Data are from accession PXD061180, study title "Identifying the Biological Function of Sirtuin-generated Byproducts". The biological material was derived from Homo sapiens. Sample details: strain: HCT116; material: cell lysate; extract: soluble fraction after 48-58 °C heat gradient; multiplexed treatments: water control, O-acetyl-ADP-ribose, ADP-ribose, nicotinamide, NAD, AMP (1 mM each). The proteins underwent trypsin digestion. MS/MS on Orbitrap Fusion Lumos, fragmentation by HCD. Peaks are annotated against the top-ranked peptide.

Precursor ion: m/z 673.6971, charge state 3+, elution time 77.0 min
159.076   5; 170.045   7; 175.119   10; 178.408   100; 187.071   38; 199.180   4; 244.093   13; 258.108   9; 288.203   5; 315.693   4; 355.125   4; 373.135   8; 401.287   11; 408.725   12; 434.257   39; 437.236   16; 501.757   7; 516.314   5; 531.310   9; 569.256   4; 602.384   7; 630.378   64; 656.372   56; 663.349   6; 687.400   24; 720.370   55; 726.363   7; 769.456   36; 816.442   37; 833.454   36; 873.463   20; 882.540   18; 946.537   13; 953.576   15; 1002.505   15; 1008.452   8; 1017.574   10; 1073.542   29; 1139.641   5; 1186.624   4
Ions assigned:
159.076  GE-28 internal
175.119  y(1)
187.071  GE internal
244.093  GEG internal
258.108  GEA internal
288.203  y(2)
373.135  GEGE internal
401.287  y(3)
434.257  b(1)
516.314  y(4)
531.310  b(2)
569.256  PVGEGE internal
602.384  a(3)
630.378  b(3)
656.372  y(6)-64
663.349  y(5)
687.400  b(4)
720.370  y(6)
769.456  y(7)-64
816.442  b(5)
833.454  y(7)
873.463  b(6)
882.540  y(8)-64
946.537  y(8)
953.576  y(9)-64
1002.505  b(7)
1017.574  y(9)
1073.542  b(8)
1139.641  y(11)-64
1186.624  b(9)
First choice: [TMTpro]-EPVGEGEALLGM[Oxidation]DLLR
Assignment confidence: near certain, 99%
Next best: -
Chemical formula: C81[13C]7H148N20[15N]2O29S
Calculated monoisotopic mass: 2018.0679 Da
Precursor error: +0.8 ppm
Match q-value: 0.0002
Source protein: Secernin-2 (SCRN2, Q96FV2)
Species: Homo sapiens
Neutral mass: 2018.069 Da
Residues the ladder does not order: none